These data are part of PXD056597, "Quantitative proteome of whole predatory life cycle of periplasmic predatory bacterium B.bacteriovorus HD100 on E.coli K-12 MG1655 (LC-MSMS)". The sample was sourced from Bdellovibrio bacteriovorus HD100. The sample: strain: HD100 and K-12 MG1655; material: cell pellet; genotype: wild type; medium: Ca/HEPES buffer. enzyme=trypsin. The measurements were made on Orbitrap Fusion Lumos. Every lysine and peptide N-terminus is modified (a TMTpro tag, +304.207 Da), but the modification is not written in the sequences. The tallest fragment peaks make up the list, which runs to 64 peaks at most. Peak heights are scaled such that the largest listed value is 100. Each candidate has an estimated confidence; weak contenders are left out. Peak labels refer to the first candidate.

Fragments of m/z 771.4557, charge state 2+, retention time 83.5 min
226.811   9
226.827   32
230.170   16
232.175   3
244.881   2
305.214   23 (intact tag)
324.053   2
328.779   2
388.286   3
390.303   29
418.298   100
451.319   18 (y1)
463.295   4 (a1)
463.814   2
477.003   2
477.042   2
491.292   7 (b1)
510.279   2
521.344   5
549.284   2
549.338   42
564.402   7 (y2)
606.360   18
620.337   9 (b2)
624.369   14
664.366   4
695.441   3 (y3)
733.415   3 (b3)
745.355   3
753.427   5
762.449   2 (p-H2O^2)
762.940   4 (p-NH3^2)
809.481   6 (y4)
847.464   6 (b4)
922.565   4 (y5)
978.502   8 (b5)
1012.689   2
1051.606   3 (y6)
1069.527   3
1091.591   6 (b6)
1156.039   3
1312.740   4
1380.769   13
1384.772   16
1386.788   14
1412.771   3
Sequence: WELNMLK (confidence 0.99)
Mods: only the fixed ones
Chemical formula: C59[13C]14H118N12[15N]4O17S
Calculated mass: 1540.8933 Da
Bonds covered: 6 of 6
Observed mass: 1540.897 Da
Residues whose order the peaks leave open: none